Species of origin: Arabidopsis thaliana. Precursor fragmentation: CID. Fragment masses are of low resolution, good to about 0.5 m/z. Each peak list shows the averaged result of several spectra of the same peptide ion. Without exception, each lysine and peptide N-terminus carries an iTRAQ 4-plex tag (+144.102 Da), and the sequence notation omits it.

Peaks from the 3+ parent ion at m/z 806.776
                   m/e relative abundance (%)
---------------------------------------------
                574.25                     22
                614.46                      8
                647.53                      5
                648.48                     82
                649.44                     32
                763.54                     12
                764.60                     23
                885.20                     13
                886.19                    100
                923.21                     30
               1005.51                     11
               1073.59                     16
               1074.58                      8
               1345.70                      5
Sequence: WQDIKNPGSVNQDPIFK
Est. probability: 90%
Not ruled out: none in contention
Theoretical neutral mass: 2417.3069 Da
Cleavages seen: 7 of 16
Protein: Chlorophyll a-b binding protein 4, chloroplastic (LHCA4, P27521)
Position in protein: 158-174
Residues the ladder does not order: W1-D3, I4-N6, P7-G8, S9-V10, P14-K17
Fragment ions: 574.25 b3, 614.46 b8++, 648.48 y4, 649.44 y4 isotope, 763.54 y5, 764.60 b11++, 886.19 b13++, 923.21 y14++, 1005.51 y7, 1073.59 b6, 1074.58 b6 isotope, 1345.70 y11